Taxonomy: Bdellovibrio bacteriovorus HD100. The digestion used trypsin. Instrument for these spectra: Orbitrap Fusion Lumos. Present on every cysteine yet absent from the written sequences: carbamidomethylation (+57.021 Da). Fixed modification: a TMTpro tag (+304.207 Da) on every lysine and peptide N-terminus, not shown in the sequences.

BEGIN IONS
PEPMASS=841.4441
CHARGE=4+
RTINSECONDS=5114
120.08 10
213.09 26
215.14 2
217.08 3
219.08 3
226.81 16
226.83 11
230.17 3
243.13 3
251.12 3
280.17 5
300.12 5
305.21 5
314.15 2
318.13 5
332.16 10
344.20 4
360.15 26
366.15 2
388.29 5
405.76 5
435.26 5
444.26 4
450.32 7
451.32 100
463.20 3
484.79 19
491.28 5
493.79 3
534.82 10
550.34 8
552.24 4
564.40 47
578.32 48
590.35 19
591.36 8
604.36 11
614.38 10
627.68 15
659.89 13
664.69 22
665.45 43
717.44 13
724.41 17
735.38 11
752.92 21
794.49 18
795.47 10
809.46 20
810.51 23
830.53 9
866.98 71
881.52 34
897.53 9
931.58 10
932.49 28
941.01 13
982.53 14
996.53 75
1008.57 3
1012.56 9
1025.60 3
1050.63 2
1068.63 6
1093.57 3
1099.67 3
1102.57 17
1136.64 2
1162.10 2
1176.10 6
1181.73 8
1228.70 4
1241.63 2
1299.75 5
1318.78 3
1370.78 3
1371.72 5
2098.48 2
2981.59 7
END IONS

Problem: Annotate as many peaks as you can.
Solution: {"y1": 451.32, "y2": 564.40, "y3": 665.45, "y4": 794.49, "y5": 881.52, "y6": 1012.56, "y9": 1371.72, "b2": 491.28, "b3": 604.36, "b4": 717.44, "b5": 830.53, "b6": 931.58, "b7": 1068.63, "b7^2+": 534.82, "b8": 1181.73, "b8^2+": 591.36, "b9": 1318.78, "b9^2+": 659.89, "b10^2+": 724.41, "b11^2+": 752.92, "b12^2+": 809.46, "b13^2+": 866.98, "b13^3+": 578.32, "b14^2+": 932.49, "b15^2+": 996.53, "b15^3+": 664.69, "b17^2+": 1102.57, "b17^3+": 735.38, "b18^2+": 1176.10, "b19^2+": 1241.63, "b7-18": 1050.63, "b17-18^2+": 1093.57, "int. PD": 213.09, "int. LT": 215.14, "int. SE": 217.08, "int. MS": 219.08, "int. EL": 243.13, "int. SET-18": 300.12, "int. SET": 318.13, "int. PDF": 360.15, "int. FMS": 366.15, "imm. F": 120.08, "whole tag": 305.21}

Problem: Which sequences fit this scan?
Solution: GELLLTHLHEGIDMQPDFMSETLK
Probability correct: 0.99
Could also be: none
Likely co-fragmented peptide: DGIPLSVIEAAQQSPVYK (3+, m/z 841.82): b3 590.35, y2 614.38, y4 810.51, y5 897.53, y6 1025.60, b8 1099.67, b9 1228.70, b10 1299.75, b11 1370.78